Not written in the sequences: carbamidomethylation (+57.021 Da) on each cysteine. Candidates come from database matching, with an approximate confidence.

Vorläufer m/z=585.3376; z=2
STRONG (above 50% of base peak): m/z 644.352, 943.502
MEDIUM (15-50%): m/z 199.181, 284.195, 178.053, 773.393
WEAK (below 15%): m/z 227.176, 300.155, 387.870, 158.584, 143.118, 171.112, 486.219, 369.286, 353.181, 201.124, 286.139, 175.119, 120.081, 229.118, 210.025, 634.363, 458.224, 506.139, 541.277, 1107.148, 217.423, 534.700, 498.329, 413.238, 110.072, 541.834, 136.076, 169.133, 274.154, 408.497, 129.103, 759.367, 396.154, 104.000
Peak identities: 644.352 y5 | 943.502 y8 | 199.181 a2 | 284.195 b3 | 773.393 y6 | 227.176 b2 | 300.155 GLE internal | 143.118 LG-CO internal | 171.112 LG internal | 175.119 y1 | 120.081 immonium F | 413.238 LGLE internal
Peptide candidates: {"LLGLEPPQFR": "firm, 99%"}
Modified residues: none
Molecular formula: C55H88N14O14
Calculated mass: 1168.6604 Da
Error: +0.2 ppm
Intensity explained: 71%
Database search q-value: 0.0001
Species: Escherichia coli
Order not shown by the fragments: P6-F9

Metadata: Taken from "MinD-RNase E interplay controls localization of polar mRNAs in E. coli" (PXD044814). The analysed material came from Escherichia coli. Recorded for this sample: strain: chi1488 (minicell-producing); material: minicells (cell poles); extract: anti-GFP pull-down of MS2-GFP-bound RNA, on-bead tryptic digest. For digestion, trypsin was used. Instrument used: Q Exactive Plus. Fragment m/z values are singly charged equivalents where a charge could be assigned, and as recorded otherwise.